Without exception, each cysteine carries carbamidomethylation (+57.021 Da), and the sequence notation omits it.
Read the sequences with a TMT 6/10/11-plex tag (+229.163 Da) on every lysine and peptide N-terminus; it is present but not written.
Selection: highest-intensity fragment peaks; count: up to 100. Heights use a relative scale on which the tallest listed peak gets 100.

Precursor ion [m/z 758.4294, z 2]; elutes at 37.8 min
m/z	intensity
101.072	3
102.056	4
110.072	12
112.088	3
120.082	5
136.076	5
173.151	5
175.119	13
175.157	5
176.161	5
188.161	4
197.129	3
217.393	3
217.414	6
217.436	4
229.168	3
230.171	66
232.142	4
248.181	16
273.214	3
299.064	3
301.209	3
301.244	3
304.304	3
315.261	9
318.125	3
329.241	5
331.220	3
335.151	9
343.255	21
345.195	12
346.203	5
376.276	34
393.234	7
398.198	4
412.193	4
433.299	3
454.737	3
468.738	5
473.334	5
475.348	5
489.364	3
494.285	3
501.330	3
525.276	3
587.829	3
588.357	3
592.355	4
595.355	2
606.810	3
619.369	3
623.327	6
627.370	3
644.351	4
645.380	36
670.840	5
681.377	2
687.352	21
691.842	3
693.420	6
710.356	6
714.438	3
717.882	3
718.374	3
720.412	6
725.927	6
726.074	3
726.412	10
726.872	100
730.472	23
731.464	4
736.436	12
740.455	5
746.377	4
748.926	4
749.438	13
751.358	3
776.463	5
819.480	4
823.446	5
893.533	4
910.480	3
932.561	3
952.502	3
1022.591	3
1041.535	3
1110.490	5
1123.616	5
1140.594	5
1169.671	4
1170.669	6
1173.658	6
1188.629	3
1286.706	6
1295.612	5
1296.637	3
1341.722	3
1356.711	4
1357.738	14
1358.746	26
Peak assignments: 376.276 -> y(1), 475.348 -> y(2), 693.420 -> y(4), 893.533 -> y(6), 1022.591 -> y(7), 1123.616 -> y(8), 393.234 -> b(1), 494.285 -> b(2), 623.327 -> b(3), 710.356 -> b(4), 823.446 -> b(5), 910.480 -> b(6), 1140.594 -> b(8), 749.438 -> p-H2O^2, 102.056 -> Imm-E, 136.076 -> Imm-Y, 230.171 -> tag ion
Top hit: YTESISMVK
Match probability: 90%
Error: +1.5 ppm
Matched intensity: 24%
Bonds covered: 8 of 8
Protein match: Sialidase-1 (Neu1, Q99PW3)
Location: 394-402
Organism: Rattus norvegicus
Order taken from the database: none

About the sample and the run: organism=Rattus norvegicus. Experimental condition: material: adenohypophysis; multiplexed conditions: negative control and GnRH (gonadorelin) treated. Cleavage enzyme: trypsin. The mass spectrometer used was Q Exactive HF, with HCD as the fragmentation method.